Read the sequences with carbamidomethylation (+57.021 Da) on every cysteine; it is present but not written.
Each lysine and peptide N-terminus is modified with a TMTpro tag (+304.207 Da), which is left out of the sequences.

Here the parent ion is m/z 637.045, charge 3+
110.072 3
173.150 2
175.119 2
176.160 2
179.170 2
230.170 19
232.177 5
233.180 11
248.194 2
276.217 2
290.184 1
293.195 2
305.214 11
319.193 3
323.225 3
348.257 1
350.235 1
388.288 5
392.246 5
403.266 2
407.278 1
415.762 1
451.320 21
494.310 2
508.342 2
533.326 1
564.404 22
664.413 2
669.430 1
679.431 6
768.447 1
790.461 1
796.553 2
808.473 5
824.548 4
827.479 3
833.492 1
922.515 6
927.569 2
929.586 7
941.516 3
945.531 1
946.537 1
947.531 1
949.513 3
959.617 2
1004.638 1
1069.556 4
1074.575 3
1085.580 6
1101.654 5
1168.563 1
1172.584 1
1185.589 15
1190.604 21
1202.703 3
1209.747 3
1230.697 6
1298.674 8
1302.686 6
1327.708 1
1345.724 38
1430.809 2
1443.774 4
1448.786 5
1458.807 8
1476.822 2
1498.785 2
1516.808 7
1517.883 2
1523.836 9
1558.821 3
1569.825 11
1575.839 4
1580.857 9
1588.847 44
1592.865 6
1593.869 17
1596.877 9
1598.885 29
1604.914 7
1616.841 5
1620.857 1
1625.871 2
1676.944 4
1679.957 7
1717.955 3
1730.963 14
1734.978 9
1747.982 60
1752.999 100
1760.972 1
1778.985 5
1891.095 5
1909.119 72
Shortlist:
1) SKYNEDIK [0.99]
Mods: only the fixed ones
Monoisotopic mass: 1908.1138 Da
Bonds covered: 7 of 7
Protein's organism: Python bivittatus
What each peak is:
305.21	intact tag
392.25	b1
451.32	y1
494.31	b3++
564.40	y2
679.43	y3
790.46	y4-H2O
796.55	a2
808.47	y4
824.55	b2
922.52	y5
959.62	a3
1085.58	y6
1101.65	b4
1202.70	a5
1230.70	b5
1327.71	b6-H2O
1345.72	b6
1430.81	a7
1458.81	b7
1517.88	y7
1909.12	precursor

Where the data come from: Sample species: Python bivittatus. The study asks how post-prandial cardiac hypertrophy in Burmese pythons regresses during fasting after a meal. Python ventricular tissue from several feeding timepoints (2 pythons per timepoint, 2 preparations per ventricle) was profiled by TMT-based proteomics alongside transcriptomics, and FoxO1 function was tested in cultured cardiomyocytes treated with post-fed python plasma. Sample conditions: material: heart ventricle tissue; mixed: pooled feeding timepoints (TMT multiplex). Protein digestion was performed with trypsin. These spectra were measured on Q Exactive HF-X. Where isotope peaks gave a fragment's charge, it was converted to its singly charged m/z.